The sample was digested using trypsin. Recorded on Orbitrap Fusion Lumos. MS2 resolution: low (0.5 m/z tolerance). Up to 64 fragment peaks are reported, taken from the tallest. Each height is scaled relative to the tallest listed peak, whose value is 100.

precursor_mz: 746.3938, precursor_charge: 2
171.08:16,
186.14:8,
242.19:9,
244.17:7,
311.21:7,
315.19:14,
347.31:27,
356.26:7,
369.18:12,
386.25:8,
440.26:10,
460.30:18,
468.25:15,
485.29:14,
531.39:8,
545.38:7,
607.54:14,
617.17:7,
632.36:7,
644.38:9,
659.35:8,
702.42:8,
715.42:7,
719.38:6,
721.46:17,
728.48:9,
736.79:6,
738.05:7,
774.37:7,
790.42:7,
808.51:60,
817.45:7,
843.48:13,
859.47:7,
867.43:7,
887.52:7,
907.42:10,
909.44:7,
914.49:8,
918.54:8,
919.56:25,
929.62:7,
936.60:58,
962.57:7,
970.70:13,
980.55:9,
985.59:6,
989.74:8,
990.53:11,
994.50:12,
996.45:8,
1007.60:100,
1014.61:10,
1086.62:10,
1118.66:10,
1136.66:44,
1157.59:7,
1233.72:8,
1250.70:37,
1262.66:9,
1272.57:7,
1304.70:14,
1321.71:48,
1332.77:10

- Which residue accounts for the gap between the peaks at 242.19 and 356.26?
  A residue mass of 114.04, that of asparagine (N), matches the observed gap of 114.07.

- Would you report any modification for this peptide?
  Nope.

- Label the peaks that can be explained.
  171.08 = b2, 242.19 = b3, 347.31 = y3, 356.26 = b4, 460.30 = y4, 468.25 = b5-NH3, 485.29 = b5, 607.54 = y5, 721.46 = y6, 790.42 = y7-H2O, 808.51 = y7, 867.43 = b9-H2O, 918.54 = y8-H2O, 919.56 = y8-NH3, 936.60 = y8, 989.74 = y9-H2O, 990.53 = y9-NH3, 1007.60 = y9, 1014.61 = b10-H2O, 1118.66 = y10-H2O, 1136.66 = y10, 1233.72 = y11-NH3, 1250.70 = y11, 1304.70 = y12-NH3, 1321.71 = y12

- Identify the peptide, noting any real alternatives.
  AVANEAQSNFISIK, probability 99%

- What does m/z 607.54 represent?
  For m/z 607.54, the assignment is y5: the last 5 residues (FISIK), charge 1+.

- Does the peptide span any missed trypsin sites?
  The peptide contains none.

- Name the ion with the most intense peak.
  The peak at m/z 1007.60 is assigned to y9, which represents the last 9 residues (AQSNFISIK), charge 1+.